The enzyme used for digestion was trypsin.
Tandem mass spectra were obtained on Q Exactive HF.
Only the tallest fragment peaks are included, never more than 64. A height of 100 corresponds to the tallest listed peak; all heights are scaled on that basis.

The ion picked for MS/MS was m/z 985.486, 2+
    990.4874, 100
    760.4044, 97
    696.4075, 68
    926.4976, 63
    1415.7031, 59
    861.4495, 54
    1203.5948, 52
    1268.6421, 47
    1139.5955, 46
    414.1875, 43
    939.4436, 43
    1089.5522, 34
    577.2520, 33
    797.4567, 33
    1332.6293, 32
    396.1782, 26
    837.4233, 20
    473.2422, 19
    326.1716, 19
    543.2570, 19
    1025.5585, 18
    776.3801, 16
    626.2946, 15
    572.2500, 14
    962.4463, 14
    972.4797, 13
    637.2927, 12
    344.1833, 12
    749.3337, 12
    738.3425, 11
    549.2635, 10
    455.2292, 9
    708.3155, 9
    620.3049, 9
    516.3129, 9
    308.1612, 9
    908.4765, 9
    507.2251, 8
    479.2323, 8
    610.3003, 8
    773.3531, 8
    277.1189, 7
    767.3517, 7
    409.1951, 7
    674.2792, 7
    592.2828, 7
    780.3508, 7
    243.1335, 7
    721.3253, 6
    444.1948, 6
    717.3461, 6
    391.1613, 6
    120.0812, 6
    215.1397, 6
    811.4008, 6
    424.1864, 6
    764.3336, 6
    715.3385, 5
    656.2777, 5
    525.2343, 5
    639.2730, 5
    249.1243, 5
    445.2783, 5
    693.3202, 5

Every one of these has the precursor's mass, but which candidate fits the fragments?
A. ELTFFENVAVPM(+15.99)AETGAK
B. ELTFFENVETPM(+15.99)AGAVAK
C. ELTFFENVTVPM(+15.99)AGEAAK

It's B: ELTFFENVETPM(+15.99)AGAVAK. b and y ions that find a matching peak: 7 for A, 11 for B and 8 for C.

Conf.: 0.99
Annotation:
y_10	990.4874
y_8	760.4044
y_10-CH4SO	926.4976
y_9	861.4495
y_12	1203.5948
y_13-CH4SO	1268.6421
y_12-CH4SO	1139.5955
y_11	1089.5522
y_13	1332.6293
b_4-H2O	473.2422
b_3-H2O	326.1716
PM(+15.99)AGAV internal	543.2570
y_11-CH4SO	1025.5585
b_8-H2O	962.4463
y_10-H2O	972.4797
b_3	344.1833
b_5-H2O	620.3049
y_6	516.3129
b_6	767.3517
b_2	243.1335
FEN internal	391.1613
imm. F	120.0812
a_2	215.1397
FFE internal	424.1864
TFFE internal	525.2343
y_5	445.2783